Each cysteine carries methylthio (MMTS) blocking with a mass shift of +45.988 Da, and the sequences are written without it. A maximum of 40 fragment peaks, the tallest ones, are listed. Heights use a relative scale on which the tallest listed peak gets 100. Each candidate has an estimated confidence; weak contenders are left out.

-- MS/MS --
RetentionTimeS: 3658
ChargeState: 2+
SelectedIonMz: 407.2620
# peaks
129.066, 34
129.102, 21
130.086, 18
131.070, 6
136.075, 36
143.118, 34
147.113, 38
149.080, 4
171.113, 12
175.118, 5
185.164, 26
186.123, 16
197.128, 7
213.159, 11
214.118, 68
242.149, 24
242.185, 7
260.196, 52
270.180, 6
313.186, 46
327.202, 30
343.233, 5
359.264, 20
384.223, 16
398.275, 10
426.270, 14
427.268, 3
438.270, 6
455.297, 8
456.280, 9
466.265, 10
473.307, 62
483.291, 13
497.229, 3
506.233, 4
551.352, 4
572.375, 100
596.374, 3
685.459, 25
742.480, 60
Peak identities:
  129.066 b2+
  129.102 y1-H2O+
  130.086 y1-NH3+
  143.118 int(GL-CO)
  147.113 y1+
  171.113 int(GL)
  185.164 int(LV-CO)
  186.123 int(VN-CO)
  213.159 int(LV)
  214.118 int(VN)
  242.149 b3+
  242.185 y2-H2O+
  260.196 y2+
  270.180 int(GLV)
  313.186 int(VNV)
  327.202 int(LVN)
  343.233 y6++
  359.264 y3+
  384.223 int(GLVN)
  426.270 int(LVNV)
  455.297 y4-H2O+
  456.280 y4-NH3+
  473.307 y4+
  572.375 y5+
  685.459 y6+
  742.480 y7+
Candidate: AGLVNVLK, probability 0.99
Modifications: none; Molecular formula: C37H68N10O10; Intensity explained: 87%; Measured neutral mass: 812.509 Da

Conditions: Sampled organism(s): Marchantia polymorpha. The proteins were cleaved with trypsin. Instrument: Orbitrap Exploris 480, HCD.